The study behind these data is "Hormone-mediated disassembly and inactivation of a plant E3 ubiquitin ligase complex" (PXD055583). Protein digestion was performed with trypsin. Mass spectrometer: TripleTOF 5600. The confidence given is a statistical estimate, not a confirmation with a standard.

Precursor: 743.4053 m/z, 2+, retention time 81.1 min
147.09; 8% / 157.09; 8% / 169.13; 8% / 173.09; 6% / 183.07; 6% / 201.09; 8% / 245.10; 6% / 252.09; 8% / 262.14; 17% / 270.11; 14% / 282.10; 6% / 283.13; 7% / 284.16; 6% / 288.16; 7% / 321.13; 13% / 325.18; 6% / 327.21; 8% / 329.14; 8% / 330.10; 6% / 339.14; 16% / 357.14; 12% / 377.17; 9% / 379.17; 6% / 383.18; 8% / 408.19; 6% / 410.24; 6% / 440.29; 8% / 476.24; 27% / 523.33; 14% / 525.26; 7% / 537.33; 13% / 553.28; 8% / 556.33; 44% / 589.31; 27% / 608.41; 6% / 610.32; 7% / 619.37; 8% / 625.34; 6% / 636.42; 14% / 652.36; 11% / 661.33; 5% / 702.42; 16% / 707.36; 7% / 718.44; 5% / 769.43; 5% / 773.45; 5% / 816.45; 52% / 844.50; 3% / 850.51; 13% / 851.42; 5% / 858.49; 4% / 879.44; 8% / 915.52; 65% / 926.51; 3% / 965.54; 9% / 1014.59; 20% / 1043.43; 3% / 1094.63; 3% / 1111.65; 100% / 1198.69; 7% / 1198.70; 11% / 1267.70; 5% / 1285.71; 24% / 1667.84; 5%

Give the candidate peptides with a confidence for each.
  EASSPVVNLLVDDK [99%]

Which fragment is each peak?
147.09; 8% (n/a) / 157.09; 8% (n/a) / 169.13; 8% (n/a) / 173.09; 6% (a2) / 183.07; 6% (n/a) / 201.09; 8% (b2) / 245.10; 6% (n/a) / 252.09; 8% (n/a) / 262.14; 17% (y2) / 270.11; 14% (b3-H2O) / 282.10; 6% (n/a) / 283.13; 7% (n/a) / 284.16; 6% (int SPV) / 288.16; 7% (n/a) / 321.13; 13% (n/a) / 325.18; 6% (n/a) / 327.21; 8% (n/a) / 329.14; 8% (n/a) / 330.10; 6% (n/a) / 339.14; 16% (n/a) / 357.14; 12% (b4-H2O) / 377.17; 9% (y3) / 379.17; 6% (n/a) / 383.18; 8% (n/a) / 408.19; 6% (n/a) / 410.24; 6% (int PVVN) / 440.29; 8% (int VNLL) / 476.24; 27% (y4) / 523.33; 14% (n/a) / 525.26; 7% (n/a) / 537.33; 13% (n/a) / 553.28; 8% (n/a) / 556.33; 44% (y10 2+) / 589.31; 27% (y5) / 608.41; 6% (n/a) / 610.32; 7% (n/a) / 619.37; 8% (n/a) / 625.34; 6% (n/a) / 636.42; 14% (int PVVNLL) / 652.36; 11% (n/a) / 661.33; 5% (n/a) / 702.42; 16% (y6) / 707.36; 7% (n/a) / 718.44; 5% (n/a) / 769.43; 5% (n/a) / 773.45; 5% (n/a) / 816.45; 52% (y7) / 844.50; 3% (n/a) / 850.51; 13% (n/a) / 851.42; 5% (n/a) / 858.49; 4% (n/a) / 879.44; 8% (n/a) / 915.52; 65% (y8) / 926.51; 3% (n/a) / 965.54; 9% (n/a) / 1014.59; 20% (y9) / 1043.43; 3% (n/a) / 1094.63; 3% (y10-NH3) / 1111.65; 100% (y10) / 1198.69; 7% (y11) / 1198.70; 11% (n/a) / 1267.70; 5% (y12-H2O) / 1285.71; 24% (y12) / 1667.84; 5% (n/a)

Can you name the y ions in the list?
y2, y3, y4, y5, y6, y7, y8, y9, y10, y11 and y12.